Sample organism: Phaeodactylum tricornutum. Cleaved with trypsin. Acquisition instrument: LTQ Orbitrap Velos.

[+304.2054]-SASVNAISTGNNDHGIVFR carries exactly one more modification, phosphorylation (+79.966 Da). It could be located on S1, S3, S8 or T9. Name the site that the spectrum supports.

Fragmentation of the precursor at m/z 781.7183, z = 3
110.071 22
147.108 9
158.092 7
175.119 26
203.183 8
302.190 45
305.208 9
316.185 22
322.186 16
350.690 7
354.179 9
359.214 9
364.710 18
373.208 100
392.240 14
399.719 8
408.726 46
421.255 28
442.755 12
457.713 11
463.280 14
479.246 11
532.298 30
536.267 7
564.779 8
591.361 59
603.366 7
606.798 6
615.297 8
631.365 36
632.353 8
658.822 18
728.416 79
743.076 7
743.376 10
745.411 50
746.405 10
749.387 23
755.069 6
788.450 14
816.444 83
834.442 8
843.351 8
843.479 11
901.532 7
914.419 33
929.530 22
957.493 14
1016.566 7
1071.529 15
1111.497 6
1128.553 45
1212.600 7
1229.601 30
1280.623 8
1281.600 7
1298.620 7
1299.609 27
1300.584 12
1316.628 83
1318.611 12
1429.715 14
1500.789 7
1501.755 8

S3 fits b1+ at 392.240 and b2+ at 463.280; the alternative, S1, fails to. y12++ at 658.822, b6+ at 914.419 and y12+ at 1316.628 can be matched with the modification on S3, but not with it on S8. b6+ at 914.419, y11+ at 1229.601 and y12+ at 1316.628: consistent with S3, not with T9. Site assignment: S3 ([+304.2054]-SAS[+79.9663]VNAISTGNNDHGIVFR).

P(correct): 0.99
Annotation: 175.119 y1+ +R, 322.186 y2+ +F, 421.255 y3+ +V, 591.361 y5+ +GI, 728.416 y6+ +H, 364.710 y6++, 957.493 y8+ +ND, 479.246 y8++, 1071.529 y9+ +N, 536.267 y9++, 1128.553 y10+ +G, 564.779 y10++, 1229.601 y11+ +T, 615.297 y11++, 1316.628 y12+ +S, 658.822 y12++, 1429.715 y13+ +I, 392.240 b1+ +[+304.2054]-S, 463.280 b2+ +A, 914.419 b6+, 158.092 y1-NH3+, 606.798 y11-NH3++, 1298.620 y12-H2O+, 1299.609 y12-NH3+, 532.298 b3-H3PO4+, 631.365 b4-H3PO4+, 745.411 b5-H3PO4+, 816.444 b6-H3PO4+, 929.530 b7-H3PO4+, 1016.566 b8-H3PO4+, 373.208 internal-AIST, 110.071 imm(H)